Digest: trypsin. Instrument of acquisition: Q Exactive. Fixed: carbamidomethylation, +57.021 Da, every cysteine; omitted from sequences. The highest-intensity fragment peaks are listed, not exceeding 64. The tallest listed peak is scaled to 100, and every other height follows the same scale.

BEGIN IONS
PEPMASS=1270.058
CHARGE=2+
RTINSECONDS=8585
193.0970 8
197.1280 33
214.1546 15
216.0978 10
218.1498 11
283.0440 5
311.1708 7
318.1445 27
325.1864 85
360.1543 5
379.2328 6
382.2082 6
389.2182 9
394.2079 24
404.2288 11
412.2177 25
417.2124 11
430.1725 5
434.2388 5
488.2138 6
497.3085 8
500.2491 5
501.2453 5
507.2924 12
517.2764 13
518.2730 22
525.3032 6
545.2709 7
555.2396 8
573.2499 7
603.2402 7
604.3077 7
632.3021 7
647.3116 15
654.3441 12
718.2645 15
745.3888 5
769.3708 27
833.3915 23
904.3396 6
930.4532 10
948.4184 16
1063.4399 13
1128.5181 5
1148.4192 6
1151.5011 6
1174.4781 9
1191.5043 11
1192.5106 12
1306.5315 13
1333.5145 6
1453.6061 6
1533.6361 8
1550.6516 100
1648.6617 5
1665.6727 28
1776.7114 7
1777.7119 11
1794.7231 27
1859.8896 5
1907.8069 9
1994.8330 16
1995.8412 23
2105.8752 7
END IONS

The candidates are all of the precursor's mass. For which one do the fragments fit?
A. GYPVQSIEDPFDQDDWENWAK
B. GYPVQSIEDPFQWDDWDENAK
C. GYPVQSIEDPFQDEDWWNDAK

Select A (GYPVQSIEDPFDQDDWENWAK). Tally of matched b and y ions: 20 for A, 13 for B and 14 for C.

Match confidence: near certain, 99%
Ion assignments: y2 (218.1498), y3 (404.2288), y4 (518.2730), y5 (647.3116), y6 (833.3915), y7 (948.4184), y8 (1063.4399), y9 (1191.5043), y10 (1306.5315), y11 (1453.6061), y12 (1550.6516), y13 (1665.6727), y14 (1794.7231), y15 (1907.8069), y16 (1994.8330), b3 (318.1445), b4 (417.2124), b5 (545.2709), b6 (632.3021), b7 (745.3888), y4-NH3 (501.2453), y9-NH3 (1174.4781), y12-NH3 (1533.6361), y13-NH3 (1648.6617), y14-H2O (1776.7114), y17-NH3 (2105.8752), y19-NH3++ (1151.5011), a2 (193.0970), a4 (389.2182), a5 (517.2764), a6 (604.3077), int PV (197.1280), int QS (216.0978), int PVQ (325.1864), int DPF (360.1543), int PVQS (412.2177), int WEN (430.1725), int PFDQ (488.2138), int PVQSI (525.3032), int PFDQD (603.2402), int PVQSIE (654.3441), int PFDQDD (718.2645), y9 iso1 (1192.5106), y14-H2O iso1 (1777.7119), y16 iso1 (1995.8412)